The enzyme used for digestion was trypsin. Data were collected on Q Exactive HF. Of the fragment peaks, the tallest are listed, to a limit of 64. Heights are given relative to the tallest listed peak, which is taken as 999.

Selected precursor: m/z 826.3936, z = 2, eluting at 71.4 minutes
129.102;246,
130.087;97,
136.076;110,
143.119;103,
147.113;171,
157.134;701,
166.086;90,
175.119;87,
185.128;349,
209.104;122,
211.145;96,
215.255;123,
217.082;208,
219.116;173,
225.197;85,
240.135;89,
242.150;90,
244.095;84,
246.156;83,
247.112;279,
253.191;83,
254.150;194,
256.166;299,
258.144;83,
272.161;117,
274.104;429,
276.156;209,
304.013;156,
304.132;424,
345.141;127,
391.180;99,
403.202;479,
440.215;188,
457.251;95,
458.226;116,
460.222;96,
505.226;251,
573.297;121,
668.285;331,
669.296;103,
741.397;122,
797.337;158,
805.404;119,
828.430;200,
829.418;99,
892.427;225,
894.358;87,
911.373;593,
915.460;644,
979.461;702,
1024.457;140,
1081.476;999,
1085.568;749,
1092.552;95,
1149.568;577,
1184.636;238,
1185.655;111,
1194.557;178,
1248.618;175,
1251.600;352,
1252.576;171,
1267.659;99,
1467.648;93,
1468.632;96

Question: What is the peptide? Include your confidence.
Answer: AISEGLGINEYNDEK, confident

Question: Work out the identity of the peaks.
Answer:
147.113  y(1)
276.156  y(2)
391.180  y(3)
505.226  y(4)
668.285  y(5)
797.337  y(6)
911.373  y(7)
1024.457  y(8)
1081.476  y(9)
1194.557  y(10)
1251.600  y(11)
1467.648  y(13)
185.128  b(2)
272.161  b(3)
458.226  b(5)
129.102  y(1)-H2O
130.087  y(1)-NH3
258.144  y(2)-H2O
894.358  y(7)-NH3
254.150  b(3)-H2O
440.215  b(5)-H2O
157.134  a(2)
274.104  internal SEG
136.076  imm(Y)
Likely also present: VGVM[Oxidation]VGISSGANVAM[Oxidation]AR, charge 2, m/z 825.92; its peaks: y(1) 175.119, y(2) 246.156, b(3) 256.166, b(4) 403.202, y(8) 805.404, y(9) 892.427, y(10) 979.461, y(11) 1092.552, y(12) 1149.568